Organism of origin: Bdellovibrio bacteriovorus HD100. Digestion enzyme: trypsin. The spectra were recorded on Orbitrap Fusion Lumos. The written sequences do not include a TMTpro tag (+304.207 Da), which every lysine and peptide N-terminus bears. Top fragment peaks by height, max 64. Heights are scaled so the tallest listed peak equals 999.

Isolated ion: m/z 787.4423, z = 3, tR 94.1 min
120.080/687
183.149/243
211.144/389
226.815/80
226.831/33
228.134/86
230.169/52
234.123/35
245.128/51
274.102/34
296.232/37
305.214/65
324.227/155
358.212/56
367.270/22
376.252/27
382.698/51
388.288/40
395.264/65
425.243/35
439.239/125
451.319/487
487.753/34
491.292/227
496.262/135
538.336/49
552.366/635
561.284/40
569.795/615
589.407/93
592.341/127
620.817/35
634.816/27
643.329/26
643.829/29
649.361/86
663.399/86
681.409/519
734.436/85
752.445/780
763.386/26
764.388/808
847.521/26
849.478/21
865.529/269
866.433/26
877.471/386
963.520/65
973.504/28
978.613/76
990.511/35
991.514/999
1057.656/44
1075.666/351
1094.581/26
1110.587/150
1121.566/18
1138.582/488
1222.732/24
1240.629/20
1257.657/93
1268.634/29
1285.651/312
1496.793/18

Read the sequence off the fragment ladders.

Since the precursor at m/z 787.4423 has charge 3+, its neutral mass is 2359.305 Da.

y series, reading in from the C-terminus, initial value water plus a proton (19.018):
y1 451.319: +432.301 = K(+304.21)
y2 552.366: +101.047 = T
y3 681.409: +129.043 = E
y4 752.445: +71.036 = A
y5 865.529: +113.084 = L/I
y6 978.613: +113.084 = L/I
y7 1075.666: +97.053 = P
y8 1222.732: +147.066 = F
Last y -> MH+ (whole peptide): 1137.58 = a gap of unknown composition

b series from the N-terminal end, starting value H+ (1.007):
b1 491.292: +490.285 = W with the terminal +304.21
b2 592.341: +101.049 = T
b3 649.361: +57.020 = G
b4 764.388: +115.027 = D
b5 877.471: +113.083 = L/I
b6 991.514: +114.043 = N
b7 1138.582: +147.068 = F
b8 1285.651: +147.069 = F

The peptide WTGDLNFFPLIAETK is the match, with a theoretical mass of 2359.307 Da. The masses do not tell L from I, so that choice is not read from the ladders.

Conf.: high
Assignments: 120.08 is F immonium; 183.15 is internal PL-CO; 211.14 is internal PL; 228.13 is internal LN; 245.13 is internal FP; 274.10 is internal TGD; 305.21 is whole tag; 324.23 is internal PLI; 358.21 is internal FPL; 395.26 is internal PLIA; 451.32 is y1; 491.29 is b1; 538.34 is y7²⁺; 552.37 is y2; 592.34 is b2; 649.36 is b3; 663.40 is y3-H2O; 681.41 is y3; 734.44 is y4-H2O; 752.45 is y4; 764.39 is b4; 847.52 is y5-H2O; 849.48 is a5; 865.53 is y5; 877.47 is b5; 963.52 is a6; 973.50 is b6-H2O; 978.61 is y6; 991.51 is b6; 1057.66 is y7-H2O; 1075.67 is y7; 1110.59 is a7; 1121.57 is b7-NH3; 1138.58 is b7; 1222.73 is y8; 1257.66 is a8; 1268.63 is b8-NH3; 1285.65 is b8